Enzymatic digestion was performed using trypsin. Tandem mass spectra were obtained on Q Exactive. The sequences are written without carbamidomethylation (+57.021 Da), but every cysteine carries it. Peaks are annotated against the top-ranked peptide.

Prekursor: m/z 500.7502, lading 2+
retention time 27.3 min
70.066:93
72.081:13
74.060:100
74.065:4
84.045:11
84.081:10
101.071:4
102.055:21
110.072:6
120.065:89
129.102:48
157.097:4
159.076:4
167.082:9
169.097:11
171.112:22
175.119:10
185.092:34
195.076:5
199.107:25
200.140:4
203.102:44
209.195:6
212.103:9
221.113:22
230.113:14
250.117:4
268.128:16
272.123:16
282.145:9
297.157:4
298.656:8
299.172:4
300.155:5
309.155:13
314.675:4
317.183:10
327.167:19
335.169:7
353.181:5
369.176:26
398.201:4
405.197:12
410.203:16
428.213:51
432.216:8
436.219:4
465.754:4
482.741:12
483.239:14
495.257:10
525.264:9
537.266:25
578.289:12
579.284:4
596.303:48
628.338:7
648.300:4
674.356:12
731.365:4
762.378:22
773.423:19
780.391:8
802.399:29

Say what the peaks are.
imm P at 70.066, a1 at 74.060, imm Q-NH3 at 84.045, imm Q at 101.071, y1-H2O at 102.055, y1 at 120.065, int(PS-CO) at 157.097, int(PS-H2O) at 167.082, int(PA) at 169.097, a2 at 171.112, int(PS) at 185.092, b2 at 199.107, y2-H2O at 203.102, int(TQ-H2O) at 212.103, y2 at 221.113, int(TQ) at 230.113, b3-H2O at 282.145, int(QPA) at 297.157, b3 at 300.155, int(PTQ-H2O) at 309.155, int(PTQ) at 327.167, int(PAPS) at 353.181, int(TQPA) at 398.201, y4 at 405.197, b4-H2O at 410.203, b4 at 428.213, int(PTQPA) at 495.257, b5 at 525.264, b6-H2O at 578.289, b6 at 596.303, b8-H2O at 762.378, b8 at 780.391, y8 at 802.399

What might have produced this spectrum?
TPTQPAPSTT
Match confidence: confident, 99%

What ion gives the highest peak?
The annotation at m/z 74.060 is a1, which stands for the first residue (T), charge 1+, minus CO.

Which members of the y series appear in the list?
y1, y2, y4 and y8.